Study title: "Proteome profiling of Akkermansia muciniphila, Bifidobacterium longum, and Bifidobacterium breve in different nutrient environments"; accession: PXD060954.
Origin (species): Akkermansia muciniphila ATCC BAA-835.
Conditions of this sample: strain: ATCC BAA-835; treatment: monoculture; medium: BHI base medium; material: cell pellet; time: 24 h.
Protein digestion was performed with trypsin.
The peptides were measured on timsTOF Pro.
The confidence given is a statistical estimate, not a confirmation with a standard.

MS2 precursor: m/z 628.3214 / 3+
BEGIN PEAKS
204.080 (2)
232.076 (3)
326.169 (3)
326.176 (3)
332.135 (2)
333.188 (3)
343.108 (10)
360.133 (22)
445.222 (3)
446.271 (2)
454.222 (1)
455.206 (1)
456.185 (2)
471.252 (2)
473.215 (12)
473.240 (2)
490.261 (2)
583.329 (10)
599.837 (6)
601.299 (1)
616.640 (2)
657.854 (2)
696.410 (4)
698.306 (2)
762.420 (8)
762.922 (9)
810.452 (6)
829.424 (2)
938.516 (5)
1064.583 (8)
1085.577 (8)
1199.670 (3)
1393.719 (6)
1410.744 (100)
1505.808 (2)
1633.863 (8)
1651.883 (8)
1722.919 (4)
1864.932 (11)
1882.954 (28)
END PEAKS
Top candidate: C[Carbamidomethyl]AQLPDIFQNIHLASR
Confidence: secure, 99%
Elemental formula: C82H131N25O24S
Explained intensity: 88%
Backbone bonds with an ion: 12 of 15
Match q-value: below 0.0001
From protein: Saccharopine dehydrogenase (Amuc_0148, B2ULU8)
Position in protein: 20-35
Ions assigned: y3 (333.188), y4 (446.271), y5 (583.329), y6 (696.410), y7 (810.452), y8 (938.516), y9 (1085.577), y10++ (599.837), y12 (1410.744), y13++ (762.420), y14 (1651.883), y15 (1722.919), b2 (232.076), b3 (360.133), b4 (473.215), y12-NH3 (1393.719), y13-H2O (1505.808), y14-H2O (1633.863), b3-NH3 (343.108), b4-H2O (455.206), b4-NH3 (456.185), a2 (204.080), a3 (332.135), a4 (445.222), p (1882.954), int. LPD (326.169), int. PDIF (473.240), int. PDIFQ (601.299), y13++ isotope (762.922)